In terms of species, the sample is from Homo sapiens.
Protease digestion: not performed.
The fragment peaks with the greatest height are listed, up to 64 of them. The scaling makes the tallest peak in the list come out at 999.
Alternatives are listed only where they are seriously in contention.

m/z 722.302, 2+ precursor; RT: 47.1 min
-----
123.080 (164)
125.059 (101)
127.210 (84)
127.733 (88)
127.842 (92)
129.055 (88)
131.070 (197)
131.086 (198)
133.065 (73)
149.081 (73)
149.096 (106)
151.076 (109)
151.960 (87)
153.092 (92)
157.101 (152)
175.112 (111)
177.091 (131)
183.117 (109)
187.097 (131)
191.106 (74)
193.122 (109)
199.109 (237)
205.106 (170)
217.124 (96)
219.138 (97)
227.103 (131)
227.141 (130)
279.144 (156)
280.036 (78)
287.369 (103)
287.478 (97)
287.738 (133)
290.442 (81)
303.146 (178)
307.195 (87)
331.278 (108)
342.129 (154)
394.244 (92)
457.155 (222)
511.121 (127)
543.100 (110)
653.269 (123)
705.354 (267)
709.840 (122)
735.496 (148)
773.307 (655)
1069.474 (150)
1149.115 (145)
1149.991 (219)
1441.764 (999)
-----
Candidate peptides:
1. PEDDTIPDEEHF	probable
Chemical formula: C62H86N14O26
Source protein: Exportin-2 (CSE1L, P55060)
Protein positions: 879-890
Fragment matches:
a2	199.109
b2	227.103
y2	303.146
b3	342.129
b4	457.155
y6	773.307